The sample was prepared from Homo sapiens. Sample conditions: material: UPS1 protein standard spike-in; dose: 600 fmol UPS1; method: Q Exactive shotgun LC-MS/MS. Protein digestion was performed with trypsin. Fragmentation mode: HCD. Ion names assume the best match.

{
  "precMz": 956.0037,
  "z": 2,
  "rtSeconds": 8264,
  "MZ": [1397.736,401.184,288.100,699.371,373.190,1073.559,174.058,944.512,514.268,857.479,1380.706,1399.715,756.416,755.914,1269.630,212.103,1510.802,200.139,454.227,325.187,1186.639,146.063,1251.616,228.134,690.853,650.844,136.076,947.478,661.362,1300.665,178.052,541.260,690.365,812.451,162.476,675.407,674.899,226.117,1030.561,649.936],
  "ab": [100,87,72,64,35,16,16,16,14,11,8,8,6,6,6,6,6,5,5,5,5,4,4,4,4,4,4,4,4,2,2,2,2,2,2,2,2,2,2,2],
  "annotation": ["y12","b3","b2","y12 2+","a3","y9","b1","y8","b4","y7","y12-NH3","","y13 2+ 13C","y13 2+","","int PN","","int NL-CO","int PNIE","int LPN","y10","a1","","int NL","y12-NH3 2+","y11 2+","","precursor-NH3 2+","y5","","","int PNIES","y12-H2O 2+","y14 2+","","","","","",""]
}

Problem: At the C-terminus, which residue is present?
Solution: That is lysine (K).

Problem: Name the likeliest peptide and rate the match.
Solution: [Acetyl]-MNLLPNIESPVTRQEK, near certain, 99%

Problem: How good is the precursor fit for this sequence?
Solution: The error is -0.2 ppm relative to the theoretical m/z of 956.0039.

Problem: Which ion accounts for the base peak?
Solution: The signal at m/z 1397.736 is annotated y12: the last 12 residues (PNIESPVTRQEK), charge 1+.

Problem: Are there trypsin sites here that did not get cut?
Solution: Missed after R13; count 1.

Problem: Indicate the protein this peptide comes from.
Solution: 26S proteasome regulatory subunit 6A (PSMC3, P17980), residues 1 to 16.